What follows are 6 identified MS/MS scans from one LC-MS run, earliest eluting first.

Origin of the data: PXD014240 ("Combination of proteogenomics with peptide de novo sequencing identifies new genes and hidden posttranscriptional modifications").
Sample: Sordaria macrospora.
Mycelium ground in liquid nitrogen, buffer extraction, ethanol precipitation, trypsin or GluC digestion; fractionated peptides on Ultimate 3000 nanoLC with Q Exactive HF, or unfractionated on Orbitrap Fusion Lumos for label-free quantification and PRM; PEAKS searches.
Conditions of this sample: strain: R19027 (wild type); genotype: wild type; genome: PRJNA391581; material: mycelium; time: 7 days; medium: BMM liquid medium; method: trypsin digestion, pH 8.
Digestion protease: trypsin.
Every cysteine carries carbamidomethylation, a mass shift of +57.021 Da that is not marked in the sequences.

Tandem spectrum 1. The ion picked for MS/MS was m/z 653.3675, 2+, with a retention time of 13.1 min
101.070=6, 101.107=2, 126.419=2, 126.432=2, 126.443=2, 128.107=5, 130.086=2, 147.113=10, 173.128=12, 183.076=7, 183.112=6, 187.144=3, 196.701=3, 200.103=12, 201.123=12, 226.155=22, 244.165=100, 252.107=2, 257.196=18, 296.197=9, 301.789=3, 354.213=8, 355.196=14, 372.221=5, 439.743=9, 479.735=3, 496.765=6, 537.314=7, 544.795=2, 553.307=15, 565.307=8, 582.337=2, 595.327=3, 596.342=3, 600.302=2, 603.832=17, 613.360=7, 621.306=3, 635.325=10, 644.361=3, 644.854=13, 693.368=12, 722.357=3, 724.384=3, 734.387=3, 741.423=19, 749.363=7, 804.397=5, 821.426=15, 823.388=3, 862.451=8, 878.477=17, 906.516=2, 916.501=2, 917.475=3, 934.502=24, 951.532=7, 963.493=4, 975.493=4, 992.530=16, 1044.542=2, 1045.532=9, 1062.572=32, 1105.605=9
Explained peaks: {"Imm-Q": 101.070, "Imm-K": 101.107, "y1-NH3": 130.086, "y1": 147.113, "a2": 173.128, "b2-H2O": 183.112, "b2": 201.123, "y2-H2O": 226.155, "y2": 244.165, "internal-NH": 252.107, "b3-H2O": 296.197, "y3-H2O": 354.213, "y3-NH3": 355.196, "y3": 372.221, "y7^2": 439.743, "y8^2": 496.765, "a5": 537.314, "y9-NH3^2": 544.795, "y9^2": 553.307, "b5": 565.307, "y10-NH3^2": 595.327, "y5-NH3": 596.342, "y10^2": 603.832, "y5": 613.360, "prec-H2O^2": 644.361, "prec-NH3^2": 644.854, "b6": 693.368, "y6": 741.423, "b7-NH3": 804.397, "b7": 821.426, "y7": 878.477, "a8": 906.516, "b8-H2O": 916.501, "b8-NH3": 917.475, "b8": 934.502, "y8-NH3": 975.493, "y8": 992.530, "b9-H2O": 1044.542, "b9-NH3": 1045.532, "b9": 1062.572, "y9": 1105.605}
Proposed sequence: VTLNHQQLQPK - 0.99
Elemental formula: C57H96N18O17 | Monoisotopic mass: 1304.7201 Da | Order taken from the database: none

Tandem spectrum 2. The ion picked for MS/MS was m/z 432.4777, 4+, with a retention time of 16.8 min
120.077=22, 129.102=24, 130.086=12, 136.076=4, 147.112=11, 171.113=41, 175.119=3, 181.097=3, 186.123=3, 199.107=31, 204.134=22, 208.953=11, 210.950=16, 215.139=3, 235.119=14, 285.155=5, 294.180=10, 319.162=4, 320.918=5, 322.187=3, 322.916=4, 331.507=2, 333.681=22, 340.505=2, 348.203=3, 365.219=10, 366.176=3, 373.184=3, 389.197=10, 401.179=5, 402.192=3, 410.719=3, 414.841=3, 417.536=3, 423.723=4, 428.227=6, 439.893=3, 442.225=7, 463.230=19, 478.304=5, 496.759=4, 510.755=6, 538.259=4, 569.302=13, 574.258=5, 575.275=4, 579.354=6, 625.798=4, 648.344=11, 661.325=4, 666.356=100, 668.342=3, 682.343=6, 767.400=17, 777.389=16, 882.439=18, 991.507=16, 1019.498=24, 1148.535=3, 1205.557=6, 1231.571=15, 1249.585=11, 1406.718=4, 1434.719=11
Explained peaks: {"y1-H2O": 129.102, "y1-NH3": 130.086, "y1": 147.112, "y2": 294.180, "b8^3": 340.505, "y3": 365.219, "a3": 373.184, "b3": 401.179, "y4": 478.304, "y5": 579.354, "b7": 882.439, "a8": 991.507, "b8": 1019.498, "b9": 1148.535, "b10-H2O": 1231.571, "b10": 1249.585}
Proposed sequence: DREVRPEHETLAFK - 0.99
Elemental formula: C75H119N23O24 | Monoisotopic mass: 1725.8798 Da | Order taken from the database: D1-E3, V4-E7

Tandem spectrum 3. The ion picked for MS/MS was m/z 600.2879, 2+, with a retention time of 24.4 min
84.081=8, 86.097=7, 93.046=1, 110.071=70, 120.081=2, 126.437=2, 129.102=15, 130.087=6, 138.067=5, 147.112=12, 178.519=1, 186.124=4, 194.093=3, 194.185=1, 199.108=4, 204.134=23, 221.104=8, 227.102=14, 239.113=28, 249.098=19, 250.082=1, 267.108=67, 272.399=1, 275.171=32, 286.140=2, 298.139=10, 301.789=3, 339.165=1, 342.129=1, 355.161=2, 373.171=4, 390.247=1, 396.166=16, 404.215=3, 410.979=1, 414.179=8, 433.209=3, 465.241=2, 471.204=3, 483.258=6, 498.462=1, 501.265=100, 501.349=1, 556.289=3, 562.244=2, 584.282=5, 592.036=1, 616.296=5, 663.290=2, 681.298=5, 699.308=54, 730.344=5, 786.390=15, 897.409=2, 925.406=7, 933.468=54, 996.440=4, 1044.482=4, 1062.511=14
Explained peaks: {"Imm-K-NH3": 84.081, "Imm-L/I": 86.097, "Imm-H": 110.071, "Imm-F": 120.081, "y1-H2O": 129.102, "y1-NH3": 130.087, "y1": 147.112, "y2-H2O": 186.124, "internal-PE-CO": 199.108, "y2": 204.134, "internal-PE": 227.102, "a2": 239.113, "b2-H2O": 249.098, "b2": 267.108, "y3": 275.171, "internal-GLD": 286.140, "internal-PEA": 298.139, "internal-DPE": 342.129, "internal-PEAG": 355.161, "b3-H2O": 396.166, "y4": 404.215, "b3": 414.179, "internal-FGLD": 433.209, "b4": 471.204, "y5-H2O": 483.258, "y5": 501.265, "a5": 556.289, "b5": 584.282, "y6": 616.296, "b6-H2O": 681.298, "b6": 699.308, "y8": 786.390, "a8": 897.409, "b8": 925.406, "y9": 933.468, "b9": 996.440, "y10": 1062.511}
Proposed sequence: HEFGLDPEAGK - 0.99
Elemental formula: C53H78N14O18 | Monoisotopic mass: 1198.5619 Da | Order taken from the database: none

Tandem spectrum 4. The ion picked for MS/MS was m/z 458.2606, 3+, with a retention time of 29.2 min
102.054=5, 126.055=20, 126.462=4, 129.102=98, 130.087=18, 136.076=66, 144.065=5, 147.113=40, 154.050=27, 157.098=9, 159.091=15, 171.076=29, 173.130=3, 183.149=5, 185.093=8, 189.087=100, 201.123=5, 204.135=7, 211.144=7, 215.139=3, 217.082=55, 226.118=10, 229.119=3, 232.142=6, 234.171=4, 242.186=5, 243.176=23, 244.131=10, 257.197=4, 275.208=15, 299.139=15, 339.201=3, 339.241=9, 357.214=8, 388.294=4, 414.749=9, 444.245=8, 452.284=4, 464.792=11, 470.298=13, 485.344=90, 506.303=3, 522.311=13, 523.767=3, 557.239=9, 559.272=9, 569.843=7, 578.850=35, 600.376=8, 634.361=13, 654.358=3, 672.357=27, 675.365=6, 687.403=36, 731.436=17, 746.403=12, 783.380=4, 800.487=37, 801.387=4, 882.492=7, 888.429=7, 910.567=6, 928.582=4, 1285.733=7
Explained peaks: {"Imm-E": 102.054, "y1-H2O": 129.102, "y1-NH3": 130.087, "y1": 147.113, "internal-LS-CO": 173.130, "internal-PL-CO": 183.149, "a2": 189.087, "internal-LS": 201.123, "internal-PL": 211.144, "b2": 217.082, "internal-LD": 229.119, "internal-KL": 242.186, "y4^2": 243.176, "internal-DK": 244.131, "y2-H2O": 257.197, "y2": 275.208, "internal-PLK": 339.241, "internal-LDK": 357.214, "y3": 388.294, "internal-DKLS": 444.245, "y8^2": 464.792, "internal-LDKL": 470.298, "y4": 485.344, "y9^2": 522.311, "y10-H2O^2": 569.843, "y10^2": 578.850, "y5": 600.376, "y11-H2O^2": 634.361, "y6": 687.403, "y7": 800.487, "b8": 888.429, "y8-H2O": 910.567, "y8": 928.582, "y11": 1285.733}
Proposed sequence: SELDKLSDPLKK - 0.99
Elemental formula: C60H105N15O21 | Monoisotopic mass: 1371.7609 Da | Order taken from the database: none

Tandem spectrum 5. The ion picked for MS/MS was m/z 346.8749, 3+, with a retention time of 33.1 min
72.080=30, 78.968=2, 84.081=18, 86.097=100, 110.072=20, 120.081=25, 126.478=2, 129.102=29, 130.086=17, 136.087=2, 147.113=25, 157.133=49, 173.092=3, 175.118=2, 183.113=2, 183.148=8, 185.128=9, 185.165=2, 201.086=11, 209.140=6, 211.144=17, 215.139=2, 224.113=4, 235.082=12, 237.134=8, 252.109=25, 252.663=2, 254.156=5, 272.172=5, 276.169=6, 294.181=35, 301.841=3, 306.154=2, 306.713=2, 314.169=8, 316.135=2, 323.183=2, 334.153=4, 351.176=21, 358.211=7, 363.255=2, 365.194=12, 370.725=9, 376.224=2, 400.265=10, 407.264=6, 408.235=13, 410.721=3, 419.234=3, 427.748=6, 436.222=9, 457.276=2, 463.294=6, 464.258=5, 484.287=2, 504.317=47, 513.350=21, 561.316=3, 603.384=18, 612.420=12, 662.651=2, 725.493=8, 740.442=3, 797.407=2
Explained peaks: {"Imm-V": 72.080, "Imm-K-NH3": 84.081, "Imm-L/I": 86.097, "Imm-H": 110.072, "Imm-F": 120.081, "y1-H2O": 129.102, "y1-NH3": 130.086, "y1": 147.113, "a2": 157.133, "internal-PL-CO": 183.148, "b2": 185.128, "internal-HV-CO": 209.140, "internal-PL": 211.144, "internal-NH-CO": 224.113, "internal-HV": 237.134, "internal-NH": 252.109, "y4^2": 252.663, "y2-H2O": 276.169, "y2": 294.181, "internal-NHV": 351.176, "internal-PLF": 358.211, "internal-LNH": 365.194, "y6^2": 370.725, "y3": 407.264, "a4": 408.235, "y7-NH3^2": 419.234, "y7^2": 427.748, "b4": 436.222, "internal-VPLF": 457.276, "internal-LNHV": 464.258, "y8^2": 484.287, "y4": 504.317, "y5": 603.384, "y6": 740.442}
Proposed sequence: ALNHVPLFK - 0.99
Elemental formula: C50H79N13O11 | Monoisotopic mass: 1037.6022 Da | Order taken from the database: none

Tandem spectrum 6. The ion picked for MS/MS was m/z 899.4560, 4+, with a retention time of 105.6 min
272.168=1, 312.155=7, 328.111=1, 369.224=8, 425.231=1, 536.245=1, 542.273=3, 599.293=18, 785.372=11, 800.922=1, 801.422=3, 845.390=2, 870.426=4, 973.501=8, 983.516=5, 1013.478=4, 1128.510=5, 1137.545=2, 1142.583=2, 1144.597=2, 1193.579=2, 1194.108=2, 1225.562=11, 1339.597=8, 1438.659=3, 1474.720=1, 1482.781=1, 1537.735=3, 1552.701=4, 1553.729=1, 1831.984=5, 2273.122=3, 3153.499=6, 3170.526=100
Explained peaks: {"b3": 312.155, "internal-PDD": 328.111, "y4": 542.273, "y5": 599.293, "y6": 785.372, "y14^2": 845.390, "y8": 1013.478, "y9": 1128.510, "y10": 1225.562, "y11": 1339.597, "y12": 1438.659, "y13": 1552.701, "y27-NH3": 3153.499, "y27": 3170.526}
Proposed sequence: DVPLPPFGQLTEIIEQKHNVNPDDLWGYGFR - 0.90
Elemental formula: C166H244N42O48 | Monoisotopic mass: 3593.7943 Da | Order taken from the database: D1-P3, P5-K17, D24-L25, Y28-R31